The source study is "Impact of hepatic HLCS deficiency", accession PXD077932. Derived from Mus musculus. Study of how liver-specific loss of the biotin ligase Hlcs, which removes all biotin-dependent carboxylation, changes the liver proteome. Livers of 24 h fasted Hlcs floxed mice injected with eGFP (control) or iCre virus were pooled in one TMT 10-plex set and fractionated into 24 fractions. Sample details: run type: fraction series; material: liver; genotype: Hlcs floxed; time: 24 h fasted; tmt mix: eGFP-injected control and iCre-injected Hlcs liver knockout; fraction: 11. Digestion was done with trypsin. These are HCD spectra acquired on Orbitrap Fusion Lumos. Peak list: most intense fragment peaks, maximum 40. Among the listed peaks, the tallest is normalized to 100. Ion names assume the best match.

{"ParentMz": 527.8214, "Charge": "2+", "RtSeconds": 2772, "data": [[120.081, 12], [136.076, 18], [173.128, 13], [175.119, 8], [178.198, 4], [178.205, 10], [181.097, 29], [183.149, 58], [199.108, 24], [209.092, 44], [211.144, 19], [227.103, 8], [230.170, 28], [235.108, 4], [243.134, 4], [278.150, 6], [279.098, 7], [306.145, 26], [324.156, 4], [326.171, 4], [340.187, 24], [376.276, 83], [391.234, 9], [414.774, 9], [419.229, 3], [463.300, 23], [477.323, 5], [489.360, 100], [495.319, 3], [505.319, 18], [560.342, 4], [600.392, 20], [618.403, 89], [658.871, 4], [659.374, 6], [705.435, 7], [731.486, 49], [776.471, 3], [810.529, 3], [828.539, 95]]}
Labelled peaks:
  376.28 y1 +K(tmt)
  489.36 y2 +L
  618.40 y3 +E
  731.49 y4 +L
  828.54 y5 +P
  414.77 y5++
  463.30 y6++ +P
  227.10 b2 +EP
  324.16 b3 +P
  600.39 y3-H2O
  810.53 y5-H2O
  209.09 b2-H2O
  306.15 b3-H2O
  419.23 b4-H2O
  199.11 a2
  183.15 int(PL-CO)
  211.14 int(PL)
  243.13 int(LE)
  340.19 int(PLE)
  230.17 cleaved tag
Hits:
1. EPPLELK(tmt), probability 0.99
Modifications: a TMT 6/10/11-plex tag on K7 | Chemical formula: C46[13C]4H84N9[15N]O14 | Precursor mass error: +0.9 ppm | Intensity explained: 80% | Bond coverage: 6 of 6 | From protein: Actin-related protein 2/3 complex subunit 2 (Arpc2, Q9CVB6) | Protein positions: 204-210 | Species: Mus musculus | Residues whose order the peaks leave open: none